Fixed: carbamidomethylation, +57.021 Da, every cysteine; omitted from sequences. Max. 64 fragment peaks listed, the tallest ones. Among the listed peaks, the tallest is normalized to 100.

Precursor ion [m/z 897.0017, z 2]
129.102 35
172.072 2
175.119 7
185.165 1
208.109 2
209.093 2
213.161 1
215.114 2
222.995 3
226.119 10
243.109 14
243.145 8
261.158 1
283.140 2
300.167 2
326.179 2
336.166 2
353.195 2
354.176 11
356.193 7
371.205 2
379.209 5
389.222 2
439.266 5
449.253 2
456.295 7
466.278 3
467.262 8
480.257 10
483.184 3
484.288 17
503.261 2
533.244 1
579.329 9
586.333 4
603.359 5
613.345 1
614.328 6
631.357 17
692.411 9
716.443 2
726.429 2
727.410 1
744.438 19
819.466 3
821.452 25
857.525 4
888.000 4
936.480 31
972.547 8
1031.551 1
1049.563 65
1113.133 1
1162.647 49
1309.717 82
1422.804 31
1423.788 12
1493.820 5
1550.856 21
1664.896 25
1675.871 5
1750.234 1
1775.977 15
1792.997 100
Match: KNGALFILDEIVTGFR, 0.99
Modified residues: none
Monoisotopic mass: 1791.9883 Da
Bond coverage: 14 of 15
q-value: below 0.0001
Protein match: Glutamate-1-semialdehyde 2,1-aminomutase (hemL1, A0A060HG29)
Protein positions: 238-253
Residues whose order the peaks leave open: G14-F15
Fragment annotation:
int(NG): 172.072
y1: 175.119
int(IV-CO): 185.165
int(IV): 213.161
b2-NH3: 226.119
int(NGA): 243.109
b2: 243.145
int(LF): 261.158
b3-NH3: 283.140
b3: 300.167
b4-H2O: 353.195
b4-NH3: 354.176
int(NGAL): 356.193
b4: 371.205
y3: 379.209
int(GALF): 389.222
a5: 456.295
b5-H2O: 466.278
b5-NH3: 467.262
y4: 480.257
b5: 484.288
y5: 579.329
a6: 603.359
b6-H2O: 613.345
b6-NH3: 614.328
b6: 631.357
y6: 692.411
a7: 716.443
b7-H2O: 726.429
b7-NH3: 727.410
b7: 744.438
y7: 821.452
b8: 857.525
precursor-H2O^2: 888.000
y8: 936.480
b9: 972.547
y9-H2O: 1031.551
y9: 1049.563
y10: 1162.647
y11: 1309.717
y12: 1422.804
y14: 1550.856
y15: 1664.896
precursor: 1792.997

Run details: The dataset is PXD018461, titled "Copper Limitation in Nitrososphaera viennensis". Organism: Nitrososphaera viennensis EN76. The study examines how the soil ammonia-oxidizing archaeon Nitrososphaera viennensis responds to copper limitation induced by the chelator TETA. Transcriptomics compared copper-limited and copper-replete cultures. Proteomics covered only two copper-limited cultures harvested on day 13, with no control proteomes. Conditions of this sample: strain: EN76; material: cells; treatment: copper limitation (TETA chelator); time: 13 days; extract: TRIzol protein extract. Digestion enzyme: trypsin. Measurements were performed with Q Exactive Plus as the instrument. Processing: isotope clusters collapsed and converted to charge 1; other peaks left as measured.